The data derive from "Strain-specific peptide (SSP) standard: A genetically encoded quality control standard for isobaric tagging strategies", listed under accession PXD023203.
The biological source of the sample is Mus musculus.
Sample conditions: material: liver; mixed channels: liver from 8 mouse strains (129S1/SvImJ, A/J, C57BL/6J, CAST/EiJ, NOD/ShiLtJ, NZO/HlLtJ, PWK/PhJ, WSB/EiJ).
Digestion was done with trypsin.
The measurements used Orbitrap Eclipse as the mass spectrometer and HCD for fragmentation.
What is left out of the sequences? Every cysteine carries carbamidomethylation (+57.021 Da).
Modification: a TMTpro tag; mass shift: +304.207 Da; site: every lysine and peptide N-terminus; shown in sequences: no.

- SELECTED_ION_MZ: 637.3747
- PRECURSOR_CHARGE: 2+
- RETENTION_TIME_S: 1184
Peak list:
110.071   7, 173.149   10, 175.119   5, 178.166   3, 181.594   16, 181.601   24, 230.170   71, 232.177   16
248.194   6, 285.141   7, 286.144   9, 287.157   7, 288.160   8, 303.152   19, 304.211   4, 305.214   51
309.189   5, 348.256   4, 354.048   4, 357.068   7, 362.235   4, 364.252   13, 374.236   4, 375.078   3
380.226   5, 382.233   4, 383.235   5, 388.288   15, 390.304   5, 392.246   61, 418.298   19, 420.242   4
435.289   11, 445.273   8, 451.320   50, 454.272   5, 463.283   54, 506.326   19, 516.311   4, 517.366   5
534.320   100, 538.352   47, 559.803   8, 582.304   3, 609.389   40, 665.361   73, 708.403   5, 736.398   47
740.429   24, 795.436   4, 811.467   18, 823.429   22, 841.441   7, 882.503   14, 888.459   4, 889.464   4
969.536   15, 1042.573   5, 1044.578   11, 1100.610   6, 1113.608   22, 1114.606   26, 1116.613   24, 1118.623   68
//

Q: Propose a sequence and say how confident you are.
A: SAAMASK [99%]

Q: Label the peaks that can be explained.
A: 534.320 is b_3+, 665.361 is b_4+, 392.246 is b_1+, 463.283 is b_2+, 305.214 is intact tag, 451.320 is y_1+, 538.352 is y_2+, 736.398 is b_5+, 609.389 is y_3+, 740.429 is y_4+, 823.429 is b_6+, 506.326 is a_3+, 811.467 is y_5+, 882.503 is y_6+, 364.252 is a_1+, 435.289 is a_2+, 445.273 is b_2-H2O+, 708.403 is a_5+, 795.436 is a_6+, 516.311 is b_3-H2O+